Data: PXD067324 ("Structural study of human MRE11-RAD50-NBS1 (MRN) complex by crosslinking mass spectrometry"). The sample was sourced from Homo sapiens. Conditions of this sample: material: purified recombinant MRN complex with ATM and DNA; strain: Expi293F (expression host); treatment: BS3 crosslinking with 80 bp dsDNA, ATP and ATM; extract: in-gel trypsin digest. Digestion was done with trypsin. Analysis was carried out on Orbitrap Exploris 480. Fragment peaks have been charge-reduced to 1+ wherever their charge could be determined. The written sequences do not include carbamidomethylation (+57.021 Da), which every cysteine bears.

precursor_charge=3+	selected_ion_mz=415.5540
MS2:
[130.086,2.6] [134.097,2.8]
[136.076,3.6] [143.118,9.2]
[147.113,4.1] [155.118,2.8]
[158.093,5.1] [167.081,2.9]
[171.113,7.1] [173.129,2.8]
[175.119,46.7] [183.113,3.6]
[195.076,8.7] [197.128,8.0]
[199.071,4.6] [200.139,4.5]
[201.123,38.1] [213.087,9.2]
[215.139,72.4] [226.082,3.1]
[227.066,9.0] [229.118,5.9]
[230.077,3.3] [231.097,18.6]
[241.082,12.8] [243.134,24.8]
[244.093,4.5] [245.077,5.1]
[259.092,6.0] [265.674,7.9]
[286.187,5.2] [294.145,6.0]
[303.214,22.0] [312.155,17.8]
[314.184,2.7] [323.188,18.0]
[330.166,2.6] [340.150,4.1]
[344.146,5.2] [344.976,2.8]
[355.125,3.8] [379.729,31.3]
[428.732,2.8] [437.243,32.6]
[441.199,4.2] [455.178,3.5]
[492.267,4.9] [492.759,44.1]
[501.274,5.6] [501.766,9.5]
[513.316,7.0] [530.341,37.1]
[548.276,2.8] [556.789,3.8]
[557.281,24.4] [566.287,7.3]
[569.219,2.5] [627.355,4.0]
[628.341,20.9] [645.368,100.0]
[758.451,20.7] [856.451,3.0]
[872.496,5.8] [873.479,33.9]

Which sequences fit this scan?
LEEN[+0.9840]IDNIKR (99%)

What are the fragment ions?
175.119 y1; 303.214 y2; 530.341 y4; 265.674 y4++; 645.368 y5; 323.188 y5++; 758.451 y6; 379.729 y6++; 873.479 y7; 437.243 y7++; 501.766 y8++; 566.287 y9++; 243.134 b2; 158.093 y1-NH3; 286.187 y2-NH3; 200.139 y3-NH3++; 513.316 y4-NH3; 627.355 y5-H2O; 628.341 y5-NH3; 314.184 y5-H2O++; 856.451 y7-NH3; 428.732 y7-NH3++; 492.759 y8-H2O++; 557.281 y9-H2O++; 215.139 a2; 201.123 N[+0.9840]I-CO internal; 227.066 EN[+0.9840]-H2O internal; 229.118 N[+0.9840]I internal; 230.077 DN internal; 231.097 EE-CO internal; 241.082 EE-H2O internal; 245.077 EN[+0.9840] internal; 259.092 EE internal; 344.146 N[+0.9840]ID internal